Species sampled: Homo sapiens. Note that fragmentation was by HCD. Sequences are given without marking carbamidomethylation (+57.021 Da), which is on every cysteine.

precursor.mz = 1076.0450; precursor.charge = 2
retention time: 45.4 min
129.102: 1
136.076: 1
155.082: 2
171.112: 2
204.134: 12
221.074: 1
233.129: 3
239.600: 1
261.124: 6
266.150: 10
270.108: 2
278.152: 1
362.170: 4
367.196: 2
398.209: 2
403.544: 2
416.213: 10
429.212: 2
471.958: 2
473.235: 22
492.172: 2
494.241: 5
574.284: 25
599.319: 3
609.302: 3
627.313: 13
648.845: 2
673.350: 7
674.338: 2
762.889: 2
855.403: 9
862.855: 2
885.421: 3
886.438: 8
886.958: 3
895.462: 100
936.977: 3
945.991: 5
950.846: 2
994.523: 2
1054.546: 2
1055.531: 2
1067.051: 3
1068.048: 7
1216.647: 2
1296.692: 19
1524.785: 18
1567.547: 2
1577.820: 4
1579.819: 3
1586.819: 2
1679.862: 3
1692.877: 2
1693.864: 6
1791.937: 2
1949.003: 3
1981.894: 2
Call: YPTPPAPMPGPTTGLVTGPDGK
Posterior probability: 99%
Chemical formula: C97H151N23O30S; Precursor mass error: +1.7 ppm; Observed mass: 2150.075 Da
Fragment assignments: 204.134 y2, 416.213 y4, 473.235 y5, 574.284 y6, 673.350 y7, 1296.692 y14, 648.845 y14^2, 1524.785 y16, 762.889 y16^2, 1692.877 y18, 895.462 y19^2, 945.991 y20^2, 994.523 y21^2, 261.124 b2, 362.170 b3, 627.313 b6, 855.403 b8, 1577.820 b16, 129.102 y1-18, 398.209 y4-18, 886.958 y19-17^2, 936.977 y20-18^2, 609.302 b6-18, 233.129 a2, 599.319 a6, 1067.051 precursor-18^2, 155.082 int(PG), 171.112 int(GL), 266.150 int(PPA), 270.108 int(GPD), 367.196 int(TPPA), 494.241 int(PPAPM), 136.076 Y immonium